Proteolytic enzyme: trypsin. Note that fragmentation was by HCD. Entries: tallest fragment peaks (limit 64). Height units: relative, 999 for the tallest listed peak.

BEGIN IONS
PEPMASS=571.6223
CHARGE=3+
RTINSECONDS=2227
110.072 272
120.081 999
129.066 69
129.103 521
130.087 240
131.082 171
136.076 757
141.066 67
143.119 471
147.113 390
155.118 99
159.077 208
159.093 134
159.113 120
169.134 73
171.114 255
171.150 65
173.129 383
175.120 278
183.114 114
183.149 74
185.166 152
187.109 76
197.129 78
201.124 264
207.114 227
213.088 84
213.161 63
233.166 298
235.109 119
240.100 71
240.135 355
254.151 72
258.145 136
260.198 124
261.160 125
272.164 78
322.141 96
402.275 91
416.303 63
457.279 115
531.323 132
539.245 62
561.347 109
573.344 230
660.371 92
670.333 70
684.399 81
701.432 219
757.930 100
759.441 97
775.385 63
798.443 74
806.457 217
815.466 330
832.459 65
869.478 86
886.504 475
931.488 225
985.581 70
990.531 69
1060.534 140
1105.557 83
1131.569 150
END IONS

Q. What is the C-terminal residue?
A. R, that is, arginine.

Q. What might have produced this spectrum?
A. FLSAYAEGDVEDIKR (high, 99%)

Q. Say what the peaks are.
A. 175.12 y1, 416.30 y3, 531.32 y4, 660.37 y5, 759.44 y6, 931.49 y8, 1060.53 y9, 1131.57 y10, 261.16 b2, 233.17 a2, 254.15 int LSA-H2O, 272.16 int LSA, 322.14 int SAY, 120.08 imm. F, 136.08 imm. Y